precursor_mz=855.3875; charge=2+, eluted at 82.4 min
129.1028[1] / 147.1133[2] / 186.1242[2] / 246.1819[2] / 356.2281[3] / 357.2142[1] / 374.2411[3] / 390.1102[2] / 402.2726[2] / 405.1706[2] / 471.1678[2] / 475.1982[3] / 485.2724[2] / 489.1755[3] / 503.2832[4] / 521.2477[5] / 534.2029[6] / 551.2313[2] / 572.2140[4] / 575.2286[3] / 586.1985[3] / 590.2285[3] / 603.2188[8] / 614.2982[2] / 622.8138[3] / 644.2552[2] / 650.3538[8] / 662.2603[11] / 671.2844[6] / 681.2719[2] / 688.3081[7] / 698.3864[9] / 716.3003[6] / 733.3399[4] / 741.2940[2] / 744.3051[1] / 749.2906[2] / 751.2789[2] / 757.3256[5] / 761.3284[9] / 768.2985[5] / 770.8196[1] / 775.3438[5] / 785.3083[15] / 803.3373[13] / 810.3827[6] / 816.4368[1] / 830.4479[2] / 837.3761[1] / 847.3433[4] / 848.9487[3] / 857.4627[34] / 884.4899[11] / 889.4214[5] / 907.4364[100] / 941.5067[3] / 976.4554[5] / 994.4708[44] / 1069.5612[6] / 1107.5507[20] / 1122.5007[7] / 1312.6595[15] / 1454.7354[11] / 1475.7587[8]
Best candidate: NVTC(triox)HLSPC(cam)FEQVK - 0.85
Theoretical neutral mass: 1708.7549 Da
Intensity explained: 61%
Source protein: Small ribosomal subunit protein uS17 (BN1205_067990, B9PMU7)
Taxon: Toxoplasma gondii
Measured neutral mass: 1708.760 Da
Stretches of unproven order: N1-C4
Annotated peaks: 147.1133 -> y(1) +K, 246.1819 -> y(2) +V, 374.2411 -> y(3) +Q, 503.2832 -> y(4) +E, 650.3538 -> y(5) +F, 810.3827 -> y(6) +C(cam), 907.4364 -> y(7) +P, 994.4708 -> y(8) +S, 1107.5507 -> y(9) +L, 622.8138 -> y(10)^2 +H, 603.2188 -> b(5), 716.3003 -> b(6) +L, 803.3373 -> b(7) +S, 129.1028 -> y(1)-H2O, 356.2281 -> y(3)-H2O, 357.2142 -> y(3)-NH3, 485.2724 -> y(4)-H2O, 889.4214 -> y(7)-H2O, 976.4554 -> y(8)-H2O, 614.2982 -> y(10)-NH3^2, 586.1985 -> b(5)-NH3, 186.1242 -> a(2), 575.2286 -> a(5), 688.3081 -> a(6), 775.3438 -> a(7), 390.1102 -> int. TC(triox)H, 489.1755 -> int. VTC(triox)H, 534.2029 -> int. PC(cam)FE, 662.2603 -> int. PC(cam)FEQ, 761.3284 -> int. PC(cam)FEQV

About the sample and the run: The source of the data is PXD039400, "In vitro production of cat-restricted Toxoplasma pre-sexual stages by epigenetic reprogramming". The study covers Homo sapiens and Toxoplasma gondii RH. Experimental condition: strain: RH AP2XII-1 mAID / AP2XI-2 mAID; material: infected human foreskin fibroblast cells; genotype: AP2XII-1 and AP2XI-2 conditional double knockdown (auxin-inducible degron); treatment: indole-3-acetic acid (AP2 depletion); time: 48 h; medium: DMEM with 10% fetal bovine serum. Enzyme: trypsin. Acquisition was done on Q Exactive HF.